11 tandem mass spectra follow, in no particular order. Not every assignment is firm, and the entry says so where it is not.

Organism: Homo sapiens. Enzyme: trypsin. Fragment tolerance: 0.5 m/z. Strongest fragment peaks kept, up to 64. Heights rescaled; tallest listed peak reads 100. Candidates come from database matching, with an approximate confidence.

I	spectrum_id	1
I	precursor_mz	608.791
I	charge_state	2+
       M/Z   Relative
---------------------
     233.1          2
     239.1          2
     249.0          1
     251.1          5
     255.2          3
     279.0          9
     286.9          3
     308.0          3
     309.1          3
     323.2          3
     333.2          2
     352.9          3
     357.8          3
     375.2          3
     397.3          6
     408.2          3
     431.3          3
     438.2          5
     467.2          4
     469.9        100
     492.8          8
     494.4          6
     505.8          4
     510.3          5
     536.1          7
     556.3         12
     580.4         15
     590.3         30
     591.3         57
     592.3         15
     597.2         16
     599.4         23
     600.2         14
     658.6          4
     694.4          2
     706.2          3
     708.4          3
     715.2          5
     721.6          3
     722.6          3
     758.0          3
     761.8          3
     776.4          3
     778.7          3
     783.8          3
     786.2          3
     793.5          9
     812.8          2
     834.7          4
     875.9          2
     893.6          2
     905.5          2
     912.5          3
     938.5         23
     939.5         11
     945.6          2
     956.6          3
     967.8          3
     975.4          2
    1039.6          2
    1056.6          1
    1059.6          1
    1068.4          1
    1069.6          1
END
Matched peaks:
* 694.4 = y6
* 938.5 = y8
* 469.9 = y8^2
* 279.0 = b2
* 912.5 = b7
* 251.1 = a2
* 599.4 = precursor-18^2
* 939.5 = y8 13C
Possible identities:
#1 MFPFIM(ox)EGTK: 0.80

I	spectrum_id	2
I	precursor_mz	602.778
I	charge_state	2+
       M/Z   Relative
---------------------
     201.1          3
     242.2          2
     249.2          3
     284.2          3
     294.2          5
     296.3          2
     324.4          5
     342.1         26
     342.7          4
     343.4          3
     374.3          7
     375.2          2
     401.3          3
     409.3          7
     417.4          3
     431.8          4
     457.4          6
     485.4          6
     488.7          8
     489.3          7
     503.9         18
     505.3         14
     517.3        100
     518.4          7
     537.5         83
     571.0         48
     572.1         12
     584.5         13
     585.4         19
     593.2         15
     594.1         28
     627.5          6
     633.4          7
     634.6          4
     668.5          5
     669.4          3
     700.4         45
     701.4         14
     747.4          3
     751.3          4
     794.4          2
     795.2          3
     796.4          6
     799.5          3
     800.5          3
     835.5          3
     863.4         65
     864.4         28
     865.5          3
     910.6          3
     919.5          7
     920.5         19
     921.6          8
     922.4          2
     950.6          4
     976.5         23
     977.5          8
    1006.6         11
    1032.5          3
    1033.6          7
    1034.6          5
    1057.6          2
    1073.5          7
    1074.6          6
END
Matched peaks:
* 409.3 = y3
* 700.4 = y5
* 863.4 = y6
* 976.5 = y7
* 1073.5 = y8
* 537.5 = y8^2
* 342.1 = b3
* 505.3 = b4
* 668.5 = b5
* 796.4 = b6
* 324.4 = b3-18
* 201.1 = a2
* 594.1 = precursor-18^2
* 701.4 = y5 13C
* 864.4 = y6 13C
* 977.5 = y7 13C
* 1074.6 = y8 13C
Possible identities:
#1 MPIYYQM(ox)SR: 0.99

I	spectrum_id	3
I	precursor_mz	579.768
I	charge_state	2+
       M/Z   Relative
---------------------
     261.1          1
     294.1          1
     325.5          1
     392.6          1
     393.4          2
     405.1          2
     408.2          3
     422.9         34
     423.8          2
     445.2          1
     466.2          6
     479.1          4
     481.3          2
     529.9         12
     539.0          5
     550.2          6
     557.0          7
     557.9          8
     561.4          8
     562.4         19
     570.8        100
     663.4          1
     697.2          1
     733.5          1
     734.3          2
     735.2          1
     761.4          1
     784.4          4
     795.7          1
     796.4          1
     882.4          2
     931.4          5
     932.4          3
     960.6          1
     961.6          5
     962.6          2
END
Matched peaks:
* 408.2 = y3
* 479.1 = y4
* 550.2 = y5
* 784.4 = y7
* 931.4 = y8
* 466.2 = y8^2
* 734.3 = b7-17
* 570.8 = precursor-18^2
* 735.2 = b7-17 13C
* 932.4 = y8 13C
Possible identities:
#1 QVFSM(ox)AAM(ox)NK: 0.99

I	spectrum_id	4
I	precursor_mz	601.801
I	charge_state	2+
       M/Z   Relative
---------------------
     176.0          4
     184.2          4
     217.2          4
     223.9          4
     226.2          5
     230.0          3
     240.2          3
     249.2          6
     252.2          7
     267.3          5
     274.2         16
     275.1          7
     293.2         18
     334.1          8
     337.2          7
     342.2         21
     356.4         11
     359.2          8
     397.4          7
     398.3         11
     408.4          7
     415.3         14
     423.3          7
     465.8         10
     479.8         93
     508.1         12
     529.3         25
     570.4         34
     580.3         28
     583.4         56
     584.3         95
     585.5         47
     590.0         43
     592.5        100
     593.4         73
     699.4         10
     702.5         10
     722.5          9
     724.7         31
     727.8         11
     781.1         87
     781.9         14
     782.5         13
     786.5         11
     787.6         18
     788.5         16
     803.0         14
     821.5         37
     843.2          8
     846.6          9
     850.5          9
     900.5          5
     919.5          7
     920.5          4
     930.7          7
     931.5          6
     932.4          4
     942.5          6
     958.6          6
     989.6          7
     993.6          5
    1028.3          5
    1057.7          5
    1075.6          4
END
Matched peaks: none made
Possible identities: no confident match

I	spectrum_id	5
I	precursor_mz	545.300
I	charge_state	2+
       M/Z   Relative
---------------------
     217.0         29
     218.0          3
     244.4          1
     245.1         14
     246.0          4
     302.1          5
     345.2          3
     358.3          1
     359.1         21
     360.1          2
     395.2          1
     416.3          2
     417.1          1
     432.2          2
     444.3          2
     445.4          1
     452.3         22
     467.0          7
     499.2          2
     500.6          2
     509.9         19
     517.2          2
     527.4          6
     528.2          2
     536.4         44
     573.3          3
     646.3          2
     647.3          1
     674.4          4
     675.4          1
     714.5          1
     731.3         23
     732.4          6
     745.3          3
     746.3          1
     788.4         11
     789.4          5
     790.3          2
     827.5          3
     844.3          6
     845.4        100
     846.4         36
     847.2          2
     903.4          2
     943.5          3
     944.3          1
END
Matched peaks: none made
Possible identities: unidentified

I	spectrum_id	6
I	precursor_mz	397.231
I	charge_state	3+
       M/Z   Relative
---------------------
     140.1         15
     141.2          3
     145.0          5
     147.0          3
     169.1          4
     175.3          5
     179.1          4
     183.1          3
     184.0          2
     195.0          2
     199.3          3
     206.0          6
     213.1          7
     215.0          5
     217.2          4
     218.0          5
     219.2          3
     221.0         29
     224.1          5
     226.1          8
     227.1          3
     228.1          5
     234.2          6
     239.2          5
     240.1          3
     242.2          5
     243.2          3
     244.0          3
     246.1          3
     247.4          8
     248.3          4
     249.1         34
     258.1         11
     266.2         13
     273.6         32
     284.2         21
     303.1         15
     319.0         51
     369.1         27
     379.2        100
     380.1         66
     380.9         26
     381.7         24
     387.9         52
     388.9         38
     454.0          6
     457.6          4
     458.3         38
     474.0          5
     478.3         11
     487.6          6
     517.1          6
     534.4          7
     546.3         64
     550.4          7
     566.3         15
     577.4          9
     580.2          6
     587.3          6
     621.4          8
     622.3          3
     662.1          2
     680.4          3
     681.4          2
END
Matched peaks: none made
Possible identities: no reliable match

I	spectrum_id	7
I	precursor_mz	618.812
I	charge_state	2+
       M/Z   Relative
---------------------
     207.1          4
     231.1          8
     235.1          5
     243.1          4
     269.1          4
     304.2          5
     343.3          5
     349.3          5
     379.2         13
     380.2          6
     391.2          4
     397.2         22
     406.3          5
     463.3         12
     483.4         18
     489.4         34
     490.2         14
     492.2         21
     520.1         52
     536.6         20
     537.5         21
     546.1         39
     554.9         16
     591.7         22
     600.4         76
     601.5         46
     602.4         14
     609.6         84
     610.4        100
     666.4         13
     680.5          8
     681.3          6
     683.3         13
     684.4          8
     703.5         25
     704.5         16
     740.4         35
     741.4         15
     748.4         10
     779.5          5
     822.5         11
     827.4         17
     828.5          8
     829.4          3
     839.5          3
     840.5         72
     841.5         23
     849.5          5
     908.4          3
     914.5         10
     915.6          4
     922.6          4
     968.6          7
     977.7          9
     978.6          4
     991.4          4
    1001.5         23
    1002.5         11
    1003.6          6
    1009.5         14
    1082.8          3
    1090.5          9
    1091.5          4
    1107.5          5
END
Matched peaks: none made
Possible identities: unknown

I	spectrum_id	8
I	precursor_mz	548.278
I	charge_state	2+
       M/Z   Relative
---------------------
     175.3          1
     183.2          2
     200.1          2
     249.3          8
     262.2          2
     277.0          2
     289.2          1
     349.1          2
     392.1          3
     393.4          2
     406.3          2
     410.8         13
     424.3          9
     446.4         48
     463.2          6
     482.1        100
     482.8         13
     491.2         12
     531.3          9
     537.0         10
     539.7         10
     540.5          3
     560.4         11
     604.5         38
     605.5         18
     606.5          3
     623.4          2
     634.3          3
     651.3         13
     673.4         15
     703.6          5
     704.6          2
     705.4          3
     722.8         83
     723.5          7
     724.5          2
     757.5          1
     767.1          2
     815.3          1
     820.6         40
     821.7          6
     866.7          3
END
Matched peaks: none made
Possible identities: no reliable match

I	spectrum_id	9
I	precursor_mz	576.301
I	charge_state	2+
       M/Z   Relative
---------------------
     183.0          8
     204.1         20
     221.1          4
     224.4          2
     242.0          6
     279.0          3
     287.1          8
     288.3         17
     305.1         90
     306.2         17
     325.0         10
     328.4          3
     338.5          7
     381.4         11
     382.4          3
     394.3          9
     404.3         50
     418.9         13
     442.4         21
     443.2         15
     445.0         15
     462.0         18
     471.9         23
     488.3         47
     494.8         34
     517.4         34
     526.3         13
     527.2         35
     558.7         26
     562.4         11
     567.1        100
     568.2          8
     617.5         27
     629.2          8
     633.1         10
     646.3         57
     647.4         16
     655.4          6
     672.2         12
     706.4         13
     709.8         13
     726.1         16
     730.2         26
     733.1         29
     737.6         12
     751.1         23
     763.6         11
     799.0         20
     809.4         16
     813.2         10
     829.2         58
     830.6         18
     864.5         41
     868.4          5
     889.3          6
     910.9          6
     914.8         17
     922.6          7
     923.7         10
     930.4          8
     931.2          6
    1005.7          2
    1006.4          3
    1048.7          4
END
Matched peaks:
* 204.1 = y2
* 305.1 = y3
* 404.3 = y4
* 517.4 = y5
* 646.3 = y6
* 809.4 = y7
* 923.7 = y8
* 287.1 = y3-18
* 629.2 = y6-17
* 325.0 = b3-18
* 488.3 = b4-18
* 730.2 = b6-18
* 930.4 = b8-18
* 567.1 = precursor-18^2
* 647.4 = y6 13C
Possible identities:
#1 EVNYELVTGK: 0.99

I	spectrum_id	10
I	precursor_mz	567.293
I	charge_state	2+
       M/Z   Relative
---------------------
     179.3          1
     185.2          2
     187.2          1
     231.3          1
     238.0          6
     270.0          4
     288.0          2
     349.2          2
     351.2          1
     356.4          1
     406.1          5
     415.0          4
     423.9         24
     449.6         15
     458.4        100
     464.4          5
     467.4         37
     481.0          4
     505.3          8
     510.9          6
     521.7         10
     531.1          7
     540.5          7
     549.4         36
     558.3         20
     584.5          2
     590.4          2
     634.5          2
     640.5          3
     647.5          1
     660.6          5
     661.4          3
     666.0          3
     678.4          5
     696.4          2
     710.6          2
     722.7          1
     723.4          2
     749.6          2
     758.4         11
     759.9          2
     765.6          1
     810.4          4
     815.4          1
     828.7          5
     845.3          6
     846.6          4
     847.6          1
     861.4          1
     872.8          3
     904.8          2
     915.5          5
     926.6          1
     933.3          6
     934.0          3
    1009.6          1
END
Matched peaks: none made
Possible identities: no confident match

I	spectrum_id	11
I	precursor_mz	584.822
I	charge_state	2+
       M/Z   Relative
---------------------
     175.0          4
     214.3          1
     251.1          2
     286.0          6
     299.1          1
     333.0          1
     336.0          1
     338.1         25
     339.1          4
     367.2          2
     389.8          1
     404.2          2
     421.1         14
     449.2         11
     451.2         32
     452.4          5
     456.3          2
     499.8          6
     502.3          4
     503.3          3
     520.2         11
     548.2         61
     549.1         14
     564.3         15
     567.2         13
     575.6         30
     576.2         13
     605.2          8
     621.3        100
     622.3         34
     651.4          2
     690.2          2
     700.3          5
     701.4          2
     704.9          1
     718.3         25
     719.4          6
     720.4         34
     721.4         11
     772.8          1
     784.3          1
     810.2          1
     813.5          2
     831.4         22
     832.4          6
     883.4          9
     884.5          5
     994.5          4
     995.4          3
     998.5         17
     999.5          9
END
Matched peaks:
* 175.0 = y1
* 449.2 = y3
* 718.3 = y5
* 831.4 = y6
* 251.1 = b2
* 338.1 = b3
* 451.2 = b4
* 720.4 = b6
* 994.5 = b8
* 700.3 = y5-18
* 575.6 = precursor-18^2
* 452.4 = b4 13C
* 719.4 = y5 13C
* 721.4 = b6 13C
* 832.4 = y6 13C
* 995.4 = b8 13C
Possible identities:
#1 HLSLRLC(cam)NR: 0.25